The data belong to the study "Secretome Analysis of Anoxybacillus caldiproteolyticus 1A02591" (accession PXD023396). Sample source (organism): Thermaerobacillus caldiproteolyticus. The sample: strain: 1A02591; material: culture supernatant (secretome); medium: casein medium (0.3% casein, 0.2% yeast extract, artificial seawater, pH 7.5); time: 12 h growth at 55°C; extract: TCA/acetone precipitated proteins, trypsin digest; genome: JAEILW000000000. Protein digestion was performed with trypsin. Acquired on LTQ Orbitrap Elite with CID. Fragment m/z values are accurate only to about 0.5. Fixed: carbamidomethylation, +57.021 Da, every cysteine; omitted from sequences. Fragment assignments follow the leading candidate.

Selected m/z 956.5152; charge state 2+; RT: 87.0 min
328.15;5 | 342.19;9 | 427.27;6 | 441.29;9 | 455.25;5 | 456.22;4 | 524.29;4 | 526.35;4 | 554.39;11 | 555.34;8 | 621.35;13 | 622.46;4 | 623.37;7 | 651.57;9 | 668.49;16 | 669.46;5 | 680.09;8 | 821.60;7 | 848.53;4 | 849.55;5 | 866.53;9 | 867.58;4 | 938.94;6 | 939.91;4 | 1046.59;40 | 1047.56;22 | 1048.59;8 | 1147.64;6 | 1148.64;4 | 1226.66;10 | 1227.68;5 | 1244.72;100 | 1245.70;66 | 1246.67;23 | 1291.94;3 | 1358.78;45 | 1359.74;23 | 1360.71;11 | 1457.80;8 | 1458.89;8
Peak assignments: 1244.72 [y11] | 1245.70 [y11 isotope] | 1358.78 [y12] | 1046.59 [y9] | 1359.74 [y12 isotope] | 1047.56 [y9 isotope] | 668.49 [b6] | 621.35 [y5] | 554.39 [b5] | 1226.66 [y11-H2O] | 866.53 [b8] | 342.19 [b3] | 651.57 [b6-NH3] | 1457.80 [y13] | 680.09 [y12²⁺] | 1458.89 [y13 isotope] | 821.60 [y7] | 427.27 [a4] | 1147.64 [y10] | 669.46 [b6 isotope] | 849.55 [b8-NH3] | 455.25 [b4] | 622.46 [y5 isotope] | 867.58 [b8 isotope] | 848.53 [b8-H2O] | 1148.64 [y10 isotope] | 526.35 [a5] | 1291.94 [b12]
Best match: LIDIVNPTPQTVDSLMR 99%
Theoretical neutral mass: 1911.0135 Da
Precursor error: +1.2 ppm
Intensity explained: 83%
Backbone bonds with an ion: 8 of 16
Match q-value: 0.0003
Species: Thermaerobacillus caldiproteolyticus
Observed mass: 1911.016 Da
Residues whose order the peaks leave open: L1-D3, P9-Q10, T11-V12, D13-R17